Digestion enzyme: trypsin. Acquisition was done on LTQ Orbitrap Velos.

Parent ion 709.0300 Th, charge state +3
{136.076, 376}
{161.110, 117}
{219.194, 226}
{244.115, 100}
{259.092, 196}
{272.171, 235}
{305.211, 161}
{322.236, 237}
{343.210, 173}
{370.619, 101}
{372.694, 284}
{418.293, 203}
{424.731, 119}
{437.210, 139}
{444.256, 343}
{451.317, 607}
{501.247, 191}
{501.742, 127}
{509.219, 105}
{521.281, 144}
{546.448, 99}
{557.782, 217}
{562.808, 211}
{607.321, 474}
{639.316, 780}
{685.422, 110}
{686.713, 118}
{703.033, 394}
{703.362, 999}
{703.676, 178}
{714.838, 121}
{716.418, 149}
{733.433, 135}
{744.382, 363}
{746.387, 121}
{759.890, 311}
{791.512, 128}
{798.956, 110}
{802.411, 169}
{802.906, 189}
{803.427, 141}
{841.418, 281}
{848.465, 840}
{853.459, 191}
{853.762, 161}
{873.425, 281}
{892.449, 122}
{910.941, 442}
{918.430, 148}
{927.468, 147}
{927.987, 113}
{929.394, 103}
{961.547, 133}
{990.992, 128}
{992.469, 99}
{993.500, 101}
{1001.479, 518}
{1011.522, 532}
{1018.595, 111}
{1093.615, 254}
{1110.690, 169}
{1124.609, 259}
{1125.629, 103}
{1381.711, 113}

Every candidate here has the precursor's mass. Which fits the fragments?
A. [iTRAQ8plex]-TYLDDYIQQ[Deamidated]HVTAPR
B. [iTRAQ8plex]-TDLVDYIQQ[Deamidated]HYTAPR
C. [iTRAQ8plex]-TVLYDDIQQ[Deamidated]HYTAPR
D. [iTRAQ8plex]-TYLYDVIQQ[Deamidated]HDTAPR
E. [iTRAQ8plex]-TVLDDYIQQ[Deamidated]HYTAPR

B - [iTRAQ8plex]-TDLVDYIQQ[Deamidated]HYTAPR. The b and y ion matches total 6 for A, 22 for B, 17 for C, 5 for D and 20 for E.

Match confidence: 0.98
Annotated peaks: 136.076 is imm Y, 272.171 is y2+, 305.211 is whole tag, 343.210 is y3+, 372.694 is y6++, 437.210 is y7++, 444.256 is y4+, 501.247 is y8++, 521.281 is b2+, 557.782 is y9++, 607.321 is y5+, 639.316 is y10++, 703.033 is precursor-H2O+++, 703.362 is precursor-NH3+++, 733.433 is b4+, 744.382 is y6+, 759.890 is b10++, 802.906 is y13++, 841.418 is b11++, 848.465 is b5+, 873.425 is y7+, 927.468 is b13++, 993.500 is b6-H2O+, 1001.479 is y8+, 1011.522 is b6+, 1124.609 is b7+, 1381.711 is b9+